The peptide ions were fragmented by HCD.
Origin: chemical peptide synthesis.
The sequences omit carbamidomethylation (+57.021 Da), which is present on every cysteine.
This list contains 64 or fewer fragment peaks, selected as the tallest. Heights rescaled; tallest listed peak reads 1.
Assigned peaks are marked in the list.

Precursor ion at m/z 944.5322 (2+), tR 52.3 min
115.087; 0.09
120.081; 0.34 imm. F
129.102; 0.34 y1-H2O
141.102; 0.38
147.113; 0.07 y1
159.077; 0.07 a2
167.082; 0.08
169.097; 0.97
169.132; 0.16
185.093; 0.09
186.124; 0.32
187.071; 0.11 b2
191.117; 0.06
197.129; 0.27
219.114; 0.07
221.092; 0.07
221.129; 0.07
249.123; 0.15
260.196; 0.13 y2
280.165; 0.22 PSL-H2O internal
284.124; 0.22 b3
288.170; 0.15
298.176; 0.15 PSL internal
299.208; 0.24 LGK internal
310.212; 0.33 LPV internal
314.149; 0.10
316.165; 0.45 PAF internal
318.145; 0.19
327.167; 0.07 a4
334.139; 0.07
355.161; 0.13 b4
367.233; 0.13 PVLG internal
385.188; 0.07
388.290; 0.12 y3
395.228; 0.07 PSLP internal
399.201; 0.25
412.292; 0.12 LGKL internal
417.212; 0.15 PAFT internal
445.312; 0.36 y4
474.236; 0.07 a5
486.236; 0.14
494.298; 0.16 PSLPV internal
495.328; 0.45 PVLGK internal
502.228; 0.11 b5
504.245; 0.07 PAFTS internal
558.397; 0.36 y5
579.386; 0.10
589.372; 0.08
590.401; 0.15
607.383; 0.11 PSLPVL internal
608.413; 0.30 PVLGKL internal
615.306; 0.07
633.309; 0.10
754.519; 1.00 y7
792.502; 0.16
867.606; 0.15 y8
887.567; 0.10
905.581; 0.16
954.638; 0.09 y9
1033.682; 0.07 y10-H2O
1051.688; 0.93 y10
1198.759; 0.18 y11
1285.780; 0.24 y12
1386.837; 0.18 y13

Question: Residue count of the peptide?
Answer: 18 residues.

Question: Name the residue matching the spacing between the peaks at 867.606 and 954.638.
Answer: The separation is 87.032, consistent with serine (S) at residue mass 87.032.

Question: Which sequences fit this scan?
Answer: GEPAFTSFPSLPVLGKLK
Probability correct: 99%
Lower-ranked matches: nothing close

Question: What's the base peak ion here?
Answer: m/z 754.519 is y7: the last 7 residues (PVLGKLK), charge 1+.

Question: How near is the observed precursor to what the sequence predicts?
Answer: Computed m/z 944.5326, giving -0.4 ppm error.

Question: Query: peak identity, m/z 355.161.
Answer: m/z 355.161: b4, the first 4 residues (GEPA), charge 1+.